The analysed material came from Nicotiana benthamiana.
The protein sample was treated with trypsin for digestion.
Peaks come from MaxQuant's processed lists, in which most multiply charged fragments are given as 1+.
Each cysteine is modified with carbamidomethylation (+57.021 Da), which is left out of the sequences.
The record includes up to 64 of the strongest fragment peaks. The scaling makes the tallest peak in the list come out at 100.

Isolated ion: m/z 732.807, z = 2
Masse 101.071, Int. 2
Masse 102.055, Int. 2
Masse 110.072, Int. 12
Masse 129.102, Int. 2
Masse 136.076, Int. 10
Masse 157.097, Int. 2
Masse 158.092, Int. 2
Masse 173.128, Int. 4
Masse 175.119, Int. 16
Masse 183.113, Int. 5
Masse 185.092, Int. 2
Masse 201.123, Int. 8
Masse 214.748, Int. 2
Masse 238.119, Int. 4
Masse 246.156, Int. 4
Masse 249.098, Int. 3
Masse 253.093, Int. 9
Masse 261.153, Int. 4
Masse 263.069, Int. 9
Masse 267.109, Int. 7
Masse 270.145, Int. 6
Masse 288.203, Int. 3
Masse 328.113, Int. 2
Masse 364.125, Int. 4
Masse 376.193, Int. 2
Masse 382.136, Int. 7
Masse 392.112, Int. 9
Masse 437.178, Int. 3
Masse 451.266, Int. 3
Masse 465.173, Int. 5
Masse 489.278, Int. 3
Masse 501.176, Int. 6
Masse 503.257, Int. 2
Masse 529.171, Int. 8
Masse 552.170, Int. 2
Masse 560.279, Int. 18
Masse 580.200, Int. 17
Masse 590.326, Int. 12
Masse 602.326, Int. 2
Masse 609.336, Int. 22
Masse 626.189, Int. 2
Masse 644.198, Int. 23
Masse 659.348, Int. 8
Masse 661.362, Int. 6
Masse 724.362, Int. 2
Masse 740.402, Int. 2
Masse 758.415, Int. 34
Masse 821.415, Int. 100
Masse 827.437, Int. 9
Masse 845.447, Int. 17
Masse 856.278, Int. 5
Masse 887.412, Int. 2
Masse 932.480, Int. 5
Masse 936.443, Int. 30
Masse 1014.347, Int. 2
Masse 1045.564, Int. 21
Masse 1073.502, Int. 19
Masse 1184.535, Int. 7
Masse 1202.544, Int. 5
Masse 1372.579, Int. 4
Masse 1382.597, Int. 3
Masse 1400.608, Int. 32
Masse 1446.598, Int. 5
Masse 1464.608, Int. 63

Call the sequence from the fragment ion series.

The precursor at m/z 732.807 with charge 2+ has a neutral mass of 1463.599 Da.

We read the y series from the C-terminus, starting from water plus a proton (19.018):
y1 175.119: +156.101 = R
y2 288.203: +113.084 = L/I
y3 451.266: +163.063 = Y
y5 609.336: +158.070 = a gap that fits A + S, or G + T (order open)
y6 724.362: +115.026 = D
y7 821.415: +97.053 = P
y8 936.443: +115.028 = D
y9 1073.502: +137.059 = H
y10 1202.544: +129.042 = E
Step from the last y ion to MH+: 262.06 = a gap that fits D + M(+15.99), or M + M (order open)

Starting from a proton (1.007), the b series reads from the N-terminus:
b2 263.069: +262.062 = a gap that fits D + M(+15.99), or M + M (order open)
b3 392.112: +129.043 = E
b4 529.171: +137.059 = H
b5 644.198: +115.027 = D
b7 856.278: +212.080 = a gap that fits D + P (order open)
b9 1014.347: +158.069 = a gap that fits A + S, or G + T (order open)
Going from the last b ion to the whole peptide (MH+ minus water): 432.25 = residues left unassigned

From these steps alone: [gap 262.062]EHDPD[gap 158.069]YLR. Mass does not tell L from I, so L stands for either.

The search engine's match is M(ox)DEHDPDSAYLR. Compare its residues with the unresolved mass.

Gap 262.062 -> M(ox)D (262.062)
Gap 158.069 -> SA (158.069)
Its calculated mass is 1463.599 Da, and the precursor gives 1463.599.

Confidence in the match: 99%
Fragment assignments: 821.415 (y7) | 1464.608 (p) | 936.443 (y8) | 644.198 (b5) | 609.336 (y5) | 1073.502 (y9) | 580.200 (b10-H2O++) | 175.119 (y1) | 110.072 (Imm-H) | 136.076 (Imm-Y) | 253.093 (internal-HD) | 392.112 (b3) | 263.069 (b2) | 529.171 (b4) | 382.136 (internal-DEH) | 267.109 (internal-EH) | 1184.535 (y10-H2O) | 501.176 (a4) | 1202.544 (y10) | 465.173 (b4-CH4SO) | 856.278 (b7) | 364.125 (internal-DEH-H2O) | 249.098 (internal-EH-H2O) | 451.266 (y3) | 288.203 (y2) | 626.189 (b5-H2O) | 102.055 (Imm-E) | 724.362 (y6) | 328.113 (b3-CH4SO) | 1014.347 (b9) | 158.092 (y1-NH3)